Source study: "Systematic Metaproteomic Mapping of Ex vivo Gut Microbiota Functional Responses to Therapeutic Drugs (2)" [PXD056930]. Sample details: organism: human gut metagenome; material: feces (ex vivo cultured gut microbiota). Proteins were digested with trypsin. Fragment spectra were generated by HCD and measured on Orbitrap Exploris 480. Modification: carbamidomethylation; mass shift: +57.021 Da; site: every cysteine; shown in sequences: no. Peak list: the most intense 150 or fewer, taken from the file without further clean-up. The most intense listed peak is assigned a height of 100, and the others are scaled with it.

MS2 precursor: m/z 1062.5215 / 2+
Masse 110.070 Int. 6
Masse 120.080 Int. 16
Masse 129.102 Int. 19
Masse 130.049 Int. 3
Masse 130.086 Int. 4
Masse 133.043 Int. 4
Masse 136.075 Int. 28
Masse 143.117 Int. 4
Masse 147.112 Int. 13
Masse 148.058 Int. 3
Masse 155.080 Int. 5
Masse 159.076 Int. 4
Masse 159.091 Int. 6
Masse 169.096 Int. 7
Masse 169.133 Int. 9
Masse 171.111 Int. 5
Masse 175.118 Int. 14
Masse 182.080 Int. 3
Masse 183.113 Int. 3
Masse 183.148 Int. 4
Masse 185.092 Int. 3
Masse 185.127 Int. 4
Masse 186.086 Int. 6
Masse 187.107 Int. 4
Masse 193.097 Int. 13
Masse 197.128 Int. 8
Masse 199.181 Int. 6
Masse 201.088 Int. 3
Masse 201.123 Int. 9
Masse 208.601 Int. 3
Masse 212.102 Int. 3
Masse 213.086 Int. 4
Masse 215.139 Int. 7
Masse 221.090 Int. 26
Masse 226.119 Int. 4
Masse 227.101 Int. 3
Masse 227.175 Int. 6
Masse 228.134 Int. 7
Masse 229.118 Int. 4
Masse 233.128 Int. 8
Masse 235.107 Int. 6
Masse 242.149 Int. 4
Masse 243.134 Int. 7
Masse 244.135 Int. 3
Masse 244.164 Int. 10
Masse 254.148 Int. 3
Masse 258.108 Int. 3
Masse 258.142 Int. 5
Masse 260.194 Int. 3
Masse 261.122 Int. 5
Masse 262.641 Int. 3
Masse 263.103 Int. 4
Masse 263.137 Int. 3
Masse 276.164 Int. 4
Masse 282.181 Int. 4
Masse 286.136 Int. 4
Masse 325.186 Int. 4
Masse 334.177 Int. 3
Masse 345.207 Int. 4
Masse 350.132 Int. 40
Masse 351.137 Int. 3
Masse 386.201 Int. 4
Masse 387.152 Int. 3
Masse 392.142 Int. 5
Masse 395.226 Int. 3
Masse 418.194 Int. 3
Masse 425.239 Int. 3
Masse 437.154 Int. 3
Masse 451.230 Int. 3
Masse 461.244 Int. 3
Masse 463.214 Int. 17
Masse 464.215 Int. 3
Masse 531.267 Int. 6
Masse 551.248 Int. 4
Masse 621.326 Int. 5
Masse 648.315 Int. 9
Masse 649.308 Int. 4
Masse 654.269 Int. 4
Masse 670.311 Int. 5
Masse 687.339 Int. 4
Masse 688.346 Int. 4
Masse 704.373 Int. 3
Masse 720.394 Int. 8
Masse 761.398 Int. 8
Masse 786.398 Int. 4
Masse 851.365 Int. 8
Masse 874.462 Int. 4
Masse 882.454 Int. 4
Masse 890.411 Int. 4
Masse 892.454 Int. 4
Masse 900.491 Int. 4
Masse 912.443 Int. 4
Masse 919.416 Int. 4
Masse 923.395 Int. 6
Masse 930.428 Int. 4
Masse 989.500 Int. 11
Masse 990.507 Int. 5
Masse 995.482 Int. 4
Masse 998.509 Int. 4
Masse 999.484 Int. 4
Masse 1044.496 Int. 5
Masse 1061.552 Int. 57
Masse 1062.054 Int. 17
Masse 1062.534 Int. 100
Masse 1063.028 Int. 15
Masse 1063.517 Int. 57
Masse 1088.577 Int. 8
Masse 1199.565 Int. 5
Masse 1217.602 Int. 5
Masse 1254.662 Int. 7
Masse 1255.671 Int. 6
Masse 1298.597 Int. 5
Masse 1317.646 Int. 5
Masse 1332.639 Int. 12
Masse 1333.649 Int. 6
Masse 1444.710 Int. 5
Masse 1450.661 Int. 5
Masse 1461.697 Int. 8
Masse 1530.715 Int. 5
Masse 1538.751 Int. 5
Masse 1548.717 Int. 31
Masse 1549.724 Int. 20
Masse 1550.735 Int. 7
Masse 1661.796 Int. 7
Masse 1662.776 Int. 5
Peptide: GYELISEDEVDIISESTPK (strong)
Modified residues: none
Molecular formula: C92H146N20O37
Intensity explained: 32%
Cleavages seen: 14 of 18
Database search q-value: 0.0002
Neutral mass: 2123.028 Da
Marked peaks: 350.132 -> b3, 1548.717 -> y14, 136.075 -> imm Y, 221.090 -> b2, 1549.724 -> y14 isotope, 129.102 -> y1-18, 463.214 -> b4, 147.112 -> y1, 193.097 -> a2, 1332.639 -> y12, 989.500 -> y9, 244.164 -> y2, 648.315 -> y6, 1088.577 -> y10, 1461.697 -> y13, 761.398 -> y7, 1550.735 -> y14 2nd isotope, 1661.796 -> y15, 1333.649 -> y12 isotope, 1217.602 -> y11, 990.507 -> y9 isotope, 1530.715 -> y14-18, 286.136 -> internal STP, 345.207 -> y3, 130.086 -> y1-17, 351.137 -> b3 isotope, 464.215 -> b4 isotope